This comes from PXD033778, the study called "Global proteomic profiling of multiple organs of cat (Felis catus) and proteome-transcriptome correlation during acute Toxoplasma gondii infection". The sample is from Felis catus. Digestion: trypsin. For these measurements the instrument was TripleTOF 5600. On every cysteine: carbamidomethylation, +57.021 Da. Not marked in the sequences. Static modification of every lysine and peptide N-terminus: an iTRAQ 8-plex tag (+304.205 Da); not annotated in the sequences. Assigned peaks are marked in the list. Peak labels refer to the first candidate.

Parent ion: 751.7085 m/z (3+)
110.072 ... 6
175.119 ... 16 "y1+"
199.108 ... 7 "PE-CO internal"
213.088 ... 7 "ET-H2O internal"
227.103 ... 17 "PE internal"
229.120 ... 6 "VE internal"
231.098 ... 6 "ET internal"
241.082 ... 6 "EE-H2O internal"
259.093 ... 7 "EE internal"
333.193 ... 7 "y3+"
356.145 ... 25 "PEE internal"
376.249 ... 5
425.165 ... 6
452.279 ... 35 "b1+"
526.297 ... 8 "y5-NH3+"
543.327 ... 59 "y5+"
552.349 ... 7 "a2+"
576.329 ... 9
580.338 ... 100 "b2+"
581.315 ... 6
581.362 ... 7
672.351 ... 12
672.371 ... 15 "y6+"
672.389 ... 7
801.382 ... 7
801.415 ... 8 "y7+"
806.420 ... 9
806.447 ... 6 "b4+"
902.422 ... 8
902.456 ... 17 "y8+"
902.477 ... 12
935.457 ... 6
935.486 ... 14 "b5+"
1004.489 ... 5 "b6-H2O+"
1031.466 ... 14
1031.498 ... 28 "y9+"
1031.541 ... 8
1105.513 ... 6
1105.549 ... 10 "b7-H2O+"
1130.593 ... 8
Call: FQPEESTVETEEPLSAR
P(correct): 99%
PTMs: only the fixed ones
Formula: C90[13C]7H153N24[15N]O36
Calculated monoisotopic mass: 2252.1115 Da
Precursor mass error: -3.5 ppm
Explained intensity: 75%
Bonds covered: 11 of 16
Protein match: GRAM domain-containing protein (GRAMD4, A0ABI8AAA4)
Protein positions: 255-271
Protein's organism: Felis catus
Neutral mass: 2252.104 Da